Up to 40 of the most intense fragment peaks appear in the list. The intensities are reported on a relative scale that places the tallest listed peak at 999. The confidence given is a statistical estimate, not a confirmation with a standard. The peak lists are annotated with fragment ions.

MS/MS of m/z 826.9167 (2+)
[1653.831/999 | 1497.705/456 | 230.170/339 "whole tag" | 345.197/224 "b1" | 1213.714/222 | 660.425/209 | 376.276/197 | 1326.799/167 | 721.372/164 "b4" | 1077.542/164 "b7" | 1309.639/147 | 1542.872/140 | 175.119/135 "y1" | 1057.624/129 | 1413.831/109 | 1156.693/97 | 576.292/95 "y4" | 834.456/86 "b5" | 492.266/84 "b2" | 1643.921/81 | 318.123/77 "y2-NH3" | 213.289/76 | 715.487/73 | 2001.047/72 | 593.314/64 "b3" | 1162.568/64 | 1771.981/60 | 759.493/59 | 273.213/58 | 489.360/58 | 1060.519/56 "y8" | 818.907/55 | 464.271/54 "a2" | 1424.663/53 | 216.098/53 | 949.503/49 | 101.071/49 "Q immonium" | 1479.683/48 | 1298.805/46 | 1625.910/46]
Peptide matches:
1. (+229.16)-DFTQLNELQC(+57.02)R 99%
Modified residues: a TMT 6/10/11-plex tag on the N-terminus and carbamidomethylation on C10
Elemental formula: C67[13C]4H114N19[15N]O23S
Matched intensity: 29%
Cleavages seen: 7 of 10
Protein: Glutathione peroxidase 2 (GPX2, P18283)
Protein's organism: Homo sapiens
Neutral mass: 1651.819 Da

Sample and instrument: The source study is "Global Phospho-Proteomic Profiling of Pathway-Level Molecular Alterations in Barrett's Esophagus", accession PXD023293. Sampled organism(s): Homo sapiens. Sample details: material: esophageal biopsy; multiplexed: Barrett's esophagus, paired adjacent normal and non-Barrett's control biopsies. Enzymatic digestion was performed using trypsin. Data were collected on Q Exactive HF-X. Fragment peaks have been charge-reduced to 1+ wherever their charge could be determined.